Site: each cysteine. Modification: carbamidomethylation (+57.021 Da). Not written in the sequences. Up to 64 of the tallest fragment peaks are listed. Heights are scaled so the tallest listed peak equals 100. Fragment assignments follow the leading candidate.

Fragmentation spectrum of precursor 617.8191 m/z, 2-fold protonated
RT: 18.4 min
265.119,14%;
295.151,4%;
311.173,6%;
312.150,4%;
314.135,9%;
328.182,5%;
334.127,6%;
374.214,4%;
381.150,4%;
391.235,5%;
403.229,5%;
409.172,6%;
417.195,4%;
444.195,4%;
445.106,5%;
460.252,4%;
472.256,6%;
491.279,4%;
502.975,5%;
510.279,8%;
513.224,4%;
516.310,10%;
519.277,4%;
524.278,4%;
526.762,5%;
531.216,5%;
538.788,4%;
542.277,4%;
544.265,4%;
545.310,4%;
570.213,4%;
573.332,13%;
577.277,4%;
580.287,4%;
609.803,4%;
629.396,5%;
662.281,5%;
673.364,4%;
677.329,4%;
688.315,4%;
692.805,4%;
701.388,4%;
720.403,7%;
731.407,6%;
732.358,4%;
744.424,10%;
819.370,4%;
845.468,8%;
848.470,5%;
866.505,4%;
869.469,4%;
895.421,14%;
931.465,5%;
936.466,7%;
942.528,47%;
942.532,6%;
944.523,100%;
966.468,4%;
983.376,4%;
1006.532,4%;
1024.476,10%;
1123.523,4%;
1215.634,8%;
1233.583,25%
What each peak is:
265.119 → a2
403.229 → y3
516.310 → y4
629.396 → y5
744.424 → y6
845.468 → y7
942.528 → y8
Putative peptide: EYPTDILIDR, firm
Modified residues: none; Monoisotopic mass: 1233.6241 Da; Precursor mass error: -0.4 ppm; Matched intensity: 20%; Bonds covered: 6 of 9; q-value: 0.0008; Protein match: Regulator of the glycerol channel 1 (RGC1, Q06108); Protein positions: 153-162; Taxon: Saccharomyces cerevisiae; Observed mass: 1233.624 Da; Order taken from the database: E1-Y2, I8-R10

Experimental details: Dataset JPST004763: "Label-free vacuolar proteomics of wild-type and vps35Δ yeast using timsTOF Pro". Sample source (organism): Saccharomyces cerevisiae. The sample: strain: BY4741; material: isolated vacuoles; genotype: vps35 deletion; time: stationary phase. Digestion enzyme: trypsin. Data were collected on timsTOF Pro.